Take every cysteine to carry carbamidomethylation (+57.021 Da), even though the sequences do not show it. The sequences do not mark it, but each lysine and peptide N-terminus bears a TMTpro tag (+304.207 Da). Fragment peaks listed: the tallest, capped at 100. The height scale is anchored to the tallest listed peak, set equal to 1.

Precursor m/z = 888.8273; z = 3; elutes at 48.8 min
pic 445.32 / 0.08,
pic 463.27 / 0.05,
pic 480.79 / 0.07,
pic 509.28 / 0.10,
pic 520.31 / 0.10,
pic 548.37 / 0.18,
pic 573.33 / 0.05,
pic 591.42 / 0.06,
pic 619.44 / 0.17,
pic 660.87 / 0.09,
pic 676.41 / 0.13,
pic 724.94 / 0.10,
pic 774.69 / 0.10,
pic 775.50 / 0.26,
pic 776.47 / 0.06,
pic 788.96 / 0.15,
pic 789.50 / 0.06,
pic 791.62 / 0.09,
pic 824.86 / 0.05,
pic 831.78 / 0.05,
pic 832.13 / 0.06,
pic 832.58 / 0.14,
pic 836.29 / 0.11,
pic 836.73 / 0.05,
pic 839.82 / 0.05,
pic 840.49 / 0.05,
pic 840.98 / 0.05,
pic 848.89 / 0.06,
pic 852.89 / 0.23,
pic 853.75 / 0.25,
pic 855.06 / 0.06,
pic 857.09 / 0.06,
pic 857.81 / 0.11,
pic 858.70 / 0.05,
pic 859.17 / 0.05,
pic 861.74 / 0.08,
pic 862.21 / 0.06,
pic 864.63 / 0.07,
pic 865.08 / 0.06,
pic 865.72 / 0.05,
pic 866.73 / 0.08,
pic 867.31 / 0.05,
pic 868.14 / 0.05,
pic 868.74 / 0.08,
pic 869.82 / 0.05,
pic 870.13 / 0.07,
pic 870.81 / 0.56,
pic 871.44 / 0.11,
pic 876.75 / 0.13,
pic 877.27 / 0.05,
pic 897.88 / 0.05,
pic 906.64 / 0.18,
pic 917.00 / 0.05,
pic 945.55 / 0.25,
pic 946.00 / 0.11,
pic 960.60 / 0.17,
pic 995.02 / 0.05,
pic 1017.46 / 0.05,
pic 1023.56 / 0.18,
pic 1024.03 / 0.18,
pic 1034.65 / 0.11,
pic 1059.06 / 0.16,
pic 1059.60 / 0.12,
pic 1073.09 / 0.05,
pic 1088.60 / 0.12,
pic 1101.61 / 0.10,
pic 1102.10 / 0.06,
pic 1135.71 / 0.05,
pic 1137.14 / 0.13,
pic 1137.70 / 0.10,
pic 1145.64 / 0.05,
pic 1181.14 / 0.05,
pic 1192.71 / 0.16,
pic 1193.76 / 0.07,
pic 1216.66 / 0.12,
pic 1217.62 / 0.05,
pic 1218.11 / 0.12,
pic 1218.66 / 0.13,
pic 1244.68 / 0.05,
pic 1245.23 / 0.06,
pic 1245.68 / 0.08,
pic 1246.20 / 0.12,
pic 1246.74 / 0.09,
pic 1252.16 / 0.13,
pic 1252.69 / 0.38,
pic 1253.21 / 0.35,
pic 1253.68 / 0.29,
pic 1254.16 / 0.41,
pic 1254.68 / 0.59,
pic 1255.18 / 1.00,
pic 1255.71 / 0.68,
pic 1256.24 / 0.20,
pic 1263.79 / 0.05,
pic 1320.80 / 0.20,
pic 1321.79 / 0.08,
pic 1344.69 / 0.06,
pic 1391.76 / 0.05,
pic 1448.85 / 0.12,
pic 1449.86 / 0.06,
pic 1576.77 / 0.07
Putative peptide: SAGVGVGGAGAGAGAGAGTGSVSRPK - 99%
PTMs: only the fixed ones
Error: +0.0 ppm
Bond coverage: 19 of 25
Protein's organism: Streptomyces formicae
Stretches of unproven order: G8-A9, G10-A11, G20-V22, S23-R24, P25-K26
Peak annotations: y2+ (548.37) | y4+ (791.62) | y7+ (1034.65) | y8+ (1135.71) | y9+ (1192.71) | y10+ (1263.79) | y11+ (1320.80) | y11++ (660.87) | y12+ (1391.76) | y13+ (1448.85) | y13++ (724.94) | y15++ (788.96) | y17++ (852.89) | y19++ (917.00) | y20++ (945.55) | y21++ (995.02) | y22++ (1023.56) | y23++ (1073.09) | y24++ (1101.61) | y25++ (1137.14) | b2+ (463.27) | b3+ (520.31) | b4+ (619.44) | b5+ (676.41) | b6+ (775.50) | b7+ (832.58) | b9+ (960.60) | b11+ (1088.60) | b12+ (1145.64) | b13+ (1216.66) | b15+ (1344.69) | b24++ (1059.06) | y10-NH3+ (1246.74) | b8-H2O+ (871.44) | b14-H2O+ (1255.71) | a4+ (591.42) | b2-H2O+ or b8++ (445.32) | b6+ 13C (776.47) | y9+ 13C (1193.76) | b13+ 13C (1217.62) | y11+ 13C (1321.79) | y13+ 13C (1449.86)

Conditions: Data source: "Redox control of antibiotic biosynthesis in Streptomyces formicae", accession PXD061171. The biological material was derived from Streptomyces formicae. The sample: material: whole-cell biomass; medium: SFM agar; time: 5 days growth. The digesting enzyme was trypsin. The instrument in this experiment was Orbitrap Eclipse; ions were fragmented by CID. Fragment m/z values are accurate only to about 0.5.